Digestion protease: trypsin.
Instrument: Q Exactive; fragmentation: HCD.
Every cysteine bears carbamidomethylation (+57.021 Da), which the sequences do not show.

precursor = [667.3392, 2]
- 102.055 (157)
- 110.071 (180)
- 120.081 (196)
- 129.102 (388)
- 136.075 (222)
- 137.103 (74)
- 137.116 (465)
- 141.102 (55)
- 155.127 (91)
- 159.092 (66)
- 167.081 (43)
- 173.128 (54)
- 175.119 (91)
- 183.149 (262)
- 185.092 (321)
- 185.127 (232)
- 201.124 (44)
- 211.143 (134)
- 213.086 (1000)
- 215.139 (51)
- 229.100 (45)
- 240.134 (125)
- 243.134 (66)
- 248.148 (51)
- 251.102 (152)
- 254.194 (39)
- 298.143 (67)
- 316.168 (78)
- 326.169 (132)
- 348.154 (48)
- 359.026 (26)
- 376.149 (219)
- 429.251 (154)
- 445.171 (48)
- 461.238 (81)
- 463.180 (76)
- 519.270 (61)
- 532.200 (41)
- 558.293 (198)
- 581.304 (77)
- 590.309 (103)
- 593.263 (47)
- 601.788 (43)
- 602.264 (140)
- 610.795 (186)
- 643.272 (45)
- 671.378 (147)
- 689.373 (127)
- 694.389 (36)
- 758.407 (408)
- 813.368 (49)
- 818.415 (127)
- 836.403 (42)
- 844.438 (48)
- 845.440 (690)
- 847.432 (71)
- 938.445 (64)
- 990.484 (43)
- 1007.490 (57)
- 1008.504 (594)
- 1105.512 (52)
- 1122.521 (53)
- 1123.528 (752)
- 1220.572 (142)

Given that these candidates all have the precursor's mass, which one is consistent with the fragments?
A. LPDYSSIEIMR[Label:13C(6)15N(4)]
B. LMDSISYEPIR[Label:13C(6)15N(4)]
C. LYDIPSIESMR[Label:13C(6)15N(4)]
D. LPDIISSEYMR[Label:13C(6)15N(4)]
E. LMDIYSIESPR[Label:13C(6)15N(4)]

Candidate A, LPDYSSIEIMR[Label:13C(6)15N(4)].

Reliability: high, 99%
Annotation: internal-PD 213.086 | y9 1123.528 | y7 845.440 | y8 1008.504 | y6 758.407 | internal-PD-CO 185.092 | a2 183.149 | y1 185.127 | imm Y 136.075 | internal-PDY 376.149 | y4 558.293 | y10^2 610.795 | imm E 102.055 | y3 429.251 | internal-YS 251.102 | y5 671.378 | y10 1220.572 | b2 211.143 | b3 326.169 | y2 316.168 | internal-PDYS 463.180 | internal-IE 243.134 | internal-SI-CO 173.128 | y9-H2O 1105.512 | internal-IE-CO 215.139 | internal-SI 201.124 | y10-H2O^2 601.788 | y8-H2O 990.484